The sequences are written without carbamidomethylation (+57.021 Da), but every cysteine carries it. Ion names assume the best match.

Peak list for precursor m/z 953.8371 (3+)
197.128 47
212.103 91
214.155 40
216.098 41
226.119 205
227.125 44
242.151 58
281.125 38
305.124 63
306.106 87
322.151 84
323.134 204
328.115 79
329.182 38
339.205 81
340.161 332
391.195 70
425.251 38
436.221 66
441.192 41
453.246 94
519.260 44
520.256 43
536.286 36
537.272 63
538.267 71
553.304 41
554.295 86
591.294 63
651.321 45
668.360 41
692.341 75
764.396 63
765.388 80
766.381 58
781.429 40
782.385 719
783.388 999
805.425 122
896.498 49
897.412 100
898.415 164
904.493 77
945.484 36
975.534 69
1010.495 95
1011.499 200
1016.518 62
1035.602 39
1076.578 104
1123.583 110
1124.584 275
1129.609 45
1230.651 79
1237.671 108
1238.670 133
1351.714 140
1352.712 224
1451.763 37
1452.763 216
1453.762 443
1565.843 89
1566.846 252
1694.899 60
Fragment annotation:
591.294 y5
692.341 y6 +T
805.425 y7 +I
904.493 y8 +V
975.534 y9 +A
1076.578 y10 +T
945.484 b8
1016.518 b9 +A
1129.609 b10 +L
1230.651 b11 +T
Match: LRDQDFGLALTPDDLLTAVITPTMSR
Assignment confidence: 0.90
Not ruled out: n/a
Elemental formula: C125H207N33O41S
Calculated mass: 2858.4848 Da
Explained intensity: 9%
Bond coverage: 10 of 25
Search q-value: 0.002
Protein's organism: Bombyx mori
Residues the ladder does not order: L1-L8, P12-L16, P22-R26

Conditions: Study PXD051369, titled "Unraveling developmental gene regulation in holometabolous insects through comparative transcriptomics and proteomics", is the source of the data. Source organism: Bombyx mori. Sample details: material: whole animal; time: egg, freshly laid (white); stage: egg. The proteins had been digested by trypsin. Acquisition: HCD on Orbitrap Exploris 480.